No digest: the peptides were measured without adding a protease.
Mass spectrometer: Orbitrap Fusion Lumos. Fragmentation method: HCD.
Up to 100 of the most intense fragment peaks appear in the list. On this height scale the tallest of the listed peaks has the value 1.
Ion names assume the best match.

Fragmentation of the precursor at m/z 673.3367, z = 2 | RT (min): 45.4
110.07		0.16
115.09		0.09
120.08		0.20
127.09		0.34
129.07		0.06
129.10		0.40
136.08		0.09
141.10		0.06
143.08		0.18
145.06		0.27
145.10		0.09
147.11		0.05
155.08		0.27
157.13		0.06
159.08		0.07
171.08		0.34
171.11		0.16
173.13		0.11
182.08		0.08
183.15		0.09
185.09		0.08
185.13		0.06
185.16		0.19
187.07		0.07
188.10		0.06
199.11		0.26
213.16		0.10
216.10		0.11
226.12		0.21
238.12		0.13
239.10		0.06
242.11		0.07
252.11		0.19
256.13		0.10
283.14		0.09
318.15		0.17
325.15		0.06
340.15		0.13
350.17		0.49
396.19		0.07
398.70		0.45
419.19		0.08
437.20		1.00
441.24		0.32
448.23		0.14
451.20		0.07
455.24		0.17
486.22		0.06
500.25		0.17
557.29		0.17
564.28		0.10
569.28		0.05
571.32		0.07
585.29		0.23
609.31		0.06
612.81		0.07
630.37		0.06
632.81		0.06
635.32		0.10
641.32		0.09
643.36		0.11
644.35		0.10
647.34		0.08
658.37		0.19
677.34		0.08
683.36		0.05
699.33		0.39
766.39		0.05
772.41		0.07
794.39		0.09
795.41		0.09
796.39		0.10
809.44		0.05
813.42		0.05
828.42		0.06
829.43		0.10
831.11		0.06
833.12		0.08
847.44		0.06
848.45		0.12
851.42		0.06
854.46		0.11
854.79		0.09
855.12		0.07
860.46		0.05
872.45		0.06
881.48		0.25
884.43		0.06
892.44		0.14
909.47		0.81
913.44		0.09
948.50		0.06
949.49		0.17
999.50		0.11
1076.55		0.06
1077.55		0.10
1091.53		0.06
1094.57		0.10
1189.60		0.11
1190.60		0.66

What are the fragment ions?
182.08  y1 +Y
239.10  y2 +G
340.15  y3 +T
437.20  y4 +P
647.34  y6 +PL
860.46  y8 +VN
1094.57  y10 +PH
252.11  b2 +HN
486.22  b4 +PH
585.29  b5 +V
699.33  b6 +N
350.17  b6(2+)
796.39  b7 +P
398.70  b7(2+)
909.47  b8 +L
455.24  b8(2+)
419.19  y4-H2O
1076.55  y10-H2O
1190.60  y11-H2O
892.44  b8-NH3
557.29  a5
881.48  a8
238.12  int PTG-H2O
256.13  int PTG
448.23  int NPHV
658.37  int PHVNPL
110.07  immonium H
136.08  immonium Y

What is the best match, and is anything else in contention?
HNPHVNPLPTGY, confident, 99%